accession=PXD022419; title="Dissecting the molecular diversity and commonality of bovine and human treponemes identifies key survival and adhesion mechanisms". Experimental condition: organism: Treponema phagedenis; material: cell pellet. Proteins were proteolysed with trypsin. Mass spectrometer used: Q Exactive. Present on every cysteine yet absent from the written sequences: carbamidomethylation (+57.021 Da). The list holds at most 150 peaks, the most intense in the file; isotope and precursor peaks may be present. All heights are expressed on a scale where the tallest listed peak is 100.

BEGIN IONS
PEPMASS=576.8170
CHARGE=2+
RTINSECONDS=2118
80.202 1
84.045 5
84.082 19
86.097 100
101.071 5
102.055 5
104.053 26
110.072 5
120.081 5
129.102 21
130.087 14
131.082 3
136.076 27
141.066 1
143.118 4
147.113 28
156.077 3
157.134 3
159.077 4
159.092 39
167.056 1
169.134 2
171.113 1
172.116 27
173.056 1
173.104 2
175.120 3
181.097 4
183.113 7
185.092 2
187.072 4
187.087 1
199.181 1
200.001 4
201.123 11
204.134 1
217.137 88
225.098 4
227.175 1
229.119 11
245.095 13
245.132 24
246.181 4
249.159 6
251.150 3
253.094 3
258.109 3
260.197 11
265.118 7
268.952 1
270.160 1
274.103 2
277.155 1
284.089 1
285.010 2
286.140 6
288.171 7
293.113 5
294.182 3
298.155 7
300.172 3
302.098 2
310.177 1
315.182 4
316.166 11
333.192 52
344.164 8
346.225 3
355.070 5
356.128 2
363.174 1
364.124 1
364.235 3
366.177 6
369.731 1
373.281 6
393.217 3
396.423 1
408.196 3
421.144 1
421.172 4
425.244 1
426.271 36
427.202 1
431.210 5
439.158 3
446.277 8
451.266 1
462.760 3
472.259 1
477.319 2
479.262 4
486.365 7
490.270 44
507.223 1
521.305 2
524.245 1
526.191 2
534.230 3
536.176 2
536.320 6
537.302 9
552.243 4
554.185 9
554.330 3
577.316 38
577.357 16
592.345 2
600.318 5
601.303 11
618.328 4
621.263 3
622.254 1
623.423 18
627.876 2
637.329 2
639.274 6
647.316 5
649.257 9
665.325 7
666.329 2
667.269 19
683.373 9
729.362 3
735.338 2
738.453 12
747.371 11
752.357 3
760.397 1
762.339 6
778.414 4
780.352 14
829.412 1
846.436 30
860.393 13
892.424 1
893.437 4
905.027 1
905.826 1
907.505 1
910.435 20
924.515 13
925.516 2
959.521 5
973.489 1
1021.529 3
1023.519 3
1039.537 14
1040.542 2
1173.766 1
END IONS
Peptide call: IDGEDHLILK
Estimated probability: 99%
Theoretical neutral mass: 1151.6186 Da; Mass error: +0.7 ppm; Matched intensity: 33%; Protein match: Co-chaperonin GroES (groS, A0A0B7H2J8); Residues the ladder does not order: none
Peaks accounted for: immonium L/I (86.097), y1 (147.113), y1-H2O (129.102), immonium K-NH3 (84.082), b6 (667.269), y5 (623.423), y9 (1039.537), b7 (780.352), y1-NH3 (130.087), y8 (924.515), y6 (738.453), a2 (201.123), y2 (260.197), b2 (229.119), b6-H2O (649.257), y4 (486.365), int. DHL (366.177), b3 (286.140), b7-H2O (762.339), y3 (373.281), a6 (639.274), immonium H (110.072), immonium E (102.055), immonium E-H2O (84.045), b8 (893.437), int. DHLI (479.262), int. HLI (364.235), int. GEDH (439.158), y8 2+ (462.760), a7 (752.357), y9-H2O (1021.529), int. DGE (302.098), y8 13C (925.516), int. HLIL (477.319), y9 13C (1040.542), y6 2+ (369.731), int. DGE-H2O (284.089), y7-H2O 2+ (425.244)
Another precursor seems to contribute: MLYEQPM[Oxidation]VK (2+, m/z 577.78): b2 (245.132), y2 (246.181), y3 (393.217), b3 (408.196), y4 (490.270), y5 (618.328), y6 (747.371), y7 (910.435), y8 (1023.519)